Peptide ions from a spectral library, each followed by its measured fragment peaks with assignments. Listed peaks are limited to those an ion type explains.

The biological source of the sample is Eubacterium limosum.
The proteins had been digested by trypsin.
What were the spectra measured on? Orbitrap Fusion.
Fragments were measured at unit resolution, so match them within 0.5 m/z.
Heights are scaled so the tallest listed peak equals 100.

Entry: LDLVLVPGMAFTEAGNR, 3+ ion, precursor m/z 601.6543
342.2	2	b3
346.2	7	y3
417.3	5	y4
441.3	5	b4
546.3	3	y5
554.4	7	b5
576.0	100	y11²⁺
625.5	13	y12²⁺
647.4	4	y6
653.5	36	b6
654.4	12	b6 isotope
681.8	6	y13²⁺
694.0	2	b13²⁺
788.1	3	y15²⁺
794.4	2	y7
Certainty: 99%

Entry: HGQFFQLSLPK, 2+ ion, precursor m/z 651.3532
244.2	55	y2
444.3	16	y4
642.4	100	p-H2O²⁺
858.5	22	b7
979.6	31	y8
980.6	19	y8 isotope
1040.6	40	b9-H2O
1058.5	66	b9
1059.6	23	b9 isotope
1107.7	28	y9
1108.8	16	y9 isotope
1164.7	31	y10
1165.8	20	y10 isotope
Certainty: 99%